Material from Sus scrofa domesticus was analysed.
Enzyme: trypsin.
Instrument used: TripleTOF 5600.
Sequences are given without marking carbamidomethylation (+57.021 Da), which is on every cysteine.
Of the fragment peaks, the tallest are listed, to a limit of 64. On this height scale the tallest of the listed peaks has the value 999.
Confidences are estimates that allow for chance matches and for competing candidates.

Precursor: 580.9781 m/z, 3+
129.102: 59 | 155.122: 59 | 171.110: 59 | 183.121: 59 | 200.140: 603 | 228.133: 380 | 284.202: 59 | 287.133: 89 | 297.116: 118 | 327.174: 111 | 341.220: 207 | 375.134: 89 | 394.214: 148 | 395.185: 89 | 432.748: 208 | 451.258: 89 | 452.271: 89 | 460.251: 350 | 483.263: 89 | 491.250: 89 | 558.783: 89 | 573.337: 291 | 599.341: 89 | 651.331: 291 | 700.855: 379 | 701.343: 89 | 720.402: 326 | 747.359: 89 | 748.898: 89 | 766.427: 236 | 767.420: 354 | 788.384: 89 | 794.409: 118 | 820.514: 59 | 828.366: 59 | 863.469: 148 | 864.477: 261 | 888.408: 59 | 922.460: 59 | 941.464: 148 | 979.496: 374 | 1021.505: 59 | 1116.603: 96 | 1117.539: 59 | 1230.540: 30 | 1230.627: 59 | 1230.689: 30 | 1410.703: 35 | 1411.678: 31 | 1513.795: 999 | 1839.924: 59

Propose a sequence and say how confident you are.
- NILVANHCVFIGVER (very high, 99%)

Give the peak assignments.
200.140 a2 | 228.133 b2 | 287.133 y2-NH3 | 341.220 b3 | 460.251 y4 | 558.783 y9++ | 573.337 y5 | 651.331 y11++ | 700.855 y12++ | 720.402 y6 | 748.898 y13-NH3++ | 922.460 b8 | 979.496 y8 | 1021.505 b9 | 1230.627 y10 | 1513.795 y13